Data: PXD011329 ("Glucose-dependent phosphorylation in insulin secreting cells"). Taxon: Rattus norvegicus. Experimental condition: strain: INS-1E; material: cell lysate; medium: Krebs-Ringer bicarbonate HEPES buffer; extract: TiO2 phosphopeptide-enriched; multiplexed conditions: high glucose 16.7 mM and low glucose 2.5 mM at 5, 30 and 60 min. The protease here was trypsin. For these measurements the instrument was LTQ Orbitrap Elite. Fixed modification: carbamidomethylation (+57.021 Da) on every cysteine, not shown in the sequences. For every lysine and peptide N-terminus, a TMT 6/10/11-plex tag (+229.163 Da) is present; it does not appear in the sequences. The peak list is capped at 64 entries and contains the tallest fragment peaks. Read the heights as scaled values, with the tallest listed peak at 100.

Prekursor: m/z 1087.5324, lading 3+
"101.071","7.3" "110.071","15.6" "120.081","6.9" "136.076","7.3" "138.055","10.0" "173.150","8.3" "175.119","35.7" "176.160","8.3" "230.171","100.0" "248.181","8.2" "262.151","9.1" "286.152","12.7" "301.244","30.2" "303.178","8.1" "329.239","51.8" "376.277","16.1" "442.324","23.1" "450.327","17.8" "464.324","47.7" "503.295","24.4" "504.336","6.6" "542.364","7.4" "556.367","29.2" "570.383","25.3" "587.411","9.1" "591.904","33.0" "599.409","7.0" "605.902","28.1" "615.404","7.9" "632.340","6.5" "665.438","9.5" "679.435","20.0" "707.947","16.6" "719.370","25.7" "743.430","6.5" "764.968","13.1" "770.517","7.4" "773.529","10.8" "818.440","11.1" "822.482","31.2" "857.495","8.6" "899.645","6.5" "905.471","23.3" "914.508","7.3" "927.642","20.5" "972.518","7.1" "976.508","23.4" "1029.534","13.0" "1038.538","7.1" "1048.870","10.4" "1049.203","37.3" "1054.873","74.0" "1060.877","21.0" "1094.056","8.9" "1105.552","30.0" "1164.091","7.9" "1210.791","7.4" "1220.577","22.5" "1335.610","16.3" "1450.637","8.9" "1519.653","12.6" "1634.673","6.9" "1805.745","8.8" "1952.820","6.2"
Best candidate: VLQKPSVFGNDS[Phospho]DDDEASVSESLQR, probability 99%
Mods: phosphorylation on S12; Theoretical neutral mass: 3259.5651 Da; Precursor error: +3.1 ppm; Cleavages seen: 22 of 24; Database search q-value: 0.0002; Source protein: Nuclear speckle splicing regulatory protein 1 (Nsrp1, Q4FZU3); Location: 22-46; Organism: Rattus norvegicus; Observed mass: 3259.575 Da
Ions assigned: {"175.12": "y1", "303.18": "y2", "503.30": "y4", "632.34": "y5", "719.37": "y6", "818.44": "y7", "905.47": "y8", "976.51": "y9", "1105.55": "y10", "1220.58": "y11", "1335.61": "y12", "1450.64": "y13", "329.24": "b1", "442.32": "b2", "570.38": "b3", "927.64": "b4", "464.32": "b4^2", "556.37": "b6^2", "1210.79": "b7", "605.90": "b7^2", "679.44": "b8^2", "707.95": "b9^2", "764.97": "b10^2", "822.48": "b11^2", "286.15": "y2-17", "1519.65": "y14-98", "1634.67": "y15-98", "1805.75": "y17-98", "1952.82": "y18-98", "504.34": "b5-17^2", "914.51": "b13-98^2", "1029.53": "b15-98^2", "1094.06": "b16-98^2", "301.24": "a1", "899.65": "a4", "1054.87": "precursor-98^3", "599.41": "internal-LQK", "101.07": "imm(Q)", "120.08": "imm(F)", "230.17": "intact tag"}